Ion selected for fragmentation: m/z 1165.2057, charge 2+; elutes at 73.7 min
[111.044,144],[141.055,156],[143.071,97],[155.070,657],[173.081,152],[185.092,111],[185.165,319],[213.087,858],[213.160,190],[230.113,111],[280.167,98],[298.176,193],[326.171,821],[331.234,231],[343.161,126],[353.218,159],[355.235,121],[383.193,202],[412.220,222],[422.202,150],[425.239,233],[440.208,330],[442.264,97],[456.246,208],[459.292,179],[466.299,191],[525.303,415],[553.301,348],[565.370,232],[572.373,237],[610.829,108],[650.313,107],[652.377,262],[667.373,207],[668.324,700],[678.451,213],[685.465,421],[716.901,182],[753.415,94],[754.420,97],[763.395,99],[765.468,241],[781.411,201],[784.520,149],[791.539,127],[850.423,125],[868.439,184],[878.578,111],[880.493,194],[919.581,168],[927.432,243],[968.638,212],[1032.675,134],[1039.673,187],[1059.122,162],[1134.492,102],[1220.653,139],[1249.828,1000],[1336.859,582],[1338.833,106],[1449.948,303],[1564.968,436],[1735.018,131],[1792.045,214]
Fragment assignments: y3 +LAK = 331.234; y4 +Q = 459.292; y5 +L = 572.373; y6 +L = 685.465; y7 +V = 784.520; y9 +AL = 968.638; y10 +A = 1039.673; y12 +PL = 1249.828; y13 +S = 1336.859; y14 +L = 1449.948; y15 +D = 1564.968; y21++ = 1059.122; b2 +VI = 213.160; b4 +PD = 425.239; b7 +LGG = 652.377; b9 +ID = 880.493; y4-NH3 = 442.264; a2 = 185.165; internal LSP-H2O = 280.167; internal LSP = 298.176; internal IPD = 326.171; internal DLGG = 343.161; internal PLAA = 353.218; internal LLQ = 355.235; internal PDLG = 383.193; internal PLAAL = 466.299; internal PDLGGI = 553.301; internal PLAALV = 565.370
Interpretation: VIPDLGGIDLSPLAALVLLQLAK - weak / VLPDLGGIDLSPLAALVLLQLAK - weak

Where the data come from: The sample was sourced from Methylomonas sp. Sample conditions: strain: DH-1; material: cells; medium: nitrate mineral salts medium with 20% methane. The peptides result from digestion with trypsin. The fragmentation method was HCD, and the measurements were made on Q Exactive Plus.